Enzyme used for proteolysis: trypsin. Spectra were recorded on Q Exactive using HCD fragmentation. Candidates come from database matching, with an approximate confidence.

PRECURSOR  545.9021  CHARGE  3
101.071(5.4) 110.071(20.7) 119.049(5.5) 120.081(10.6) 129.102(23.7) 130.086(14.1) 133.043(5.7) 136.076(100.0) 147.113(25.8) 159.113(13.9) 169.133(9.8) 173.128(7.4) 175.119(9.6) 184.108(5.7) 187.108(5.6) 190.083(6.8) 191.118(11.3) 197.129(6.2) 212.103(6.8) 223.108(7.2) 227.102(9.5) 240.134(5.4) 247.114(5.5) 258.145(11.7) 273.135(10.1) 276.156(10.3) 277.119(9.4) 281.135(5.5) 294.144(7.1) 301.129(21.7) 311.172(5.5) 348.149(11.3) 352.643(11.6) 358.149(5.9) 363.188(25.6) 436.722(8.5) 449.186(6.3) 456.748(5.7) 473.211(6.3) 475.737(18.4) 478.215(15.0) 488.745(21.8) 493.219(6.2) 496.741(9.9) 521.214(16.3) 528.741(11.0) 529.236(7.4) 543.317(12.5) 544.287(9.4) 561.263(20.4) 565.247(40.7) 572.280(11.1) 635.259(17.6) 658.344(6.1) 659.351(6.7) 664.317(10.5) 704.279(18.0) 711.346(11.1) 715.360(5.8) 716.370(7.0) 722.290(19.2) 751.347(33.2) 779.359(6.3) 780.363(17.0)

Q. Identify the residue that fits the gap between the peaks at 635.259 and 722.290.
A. The gap equals 87.031 and corresponds to serine (S), which has a residue mass of 87.032.

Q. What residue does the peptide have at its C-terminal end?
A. Lysine (K).

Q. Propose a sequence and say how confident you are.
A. HYGYNSYSVSN[+0.9840]SEK
Certainty: 0.99

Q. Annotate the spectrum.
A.
- 147.113: y_1
- 276.156: y_2
- 363.188: y_3
- 478.215: y_4
- 565.247: y_5
- 664.317: y_6
- 751.347: y_7
- 301.129: b_2
- 358.149: b_3
- 521.214: b_4
- 635.259: b_5
- 722.290: b_6
- 129.102: y_1-H2O
- 130.086: y_1-NH3
- 258.145: y_2-H2O
- 704.279: b_6-H2O
- 352.643: b_6-H2O++
- 273.135: a_2
- 493.219: a_4
- 159.113: int(SV-CO)
- 187.108: int(SV)
- 110.071: Imm-H
- 136.076: Imm-Y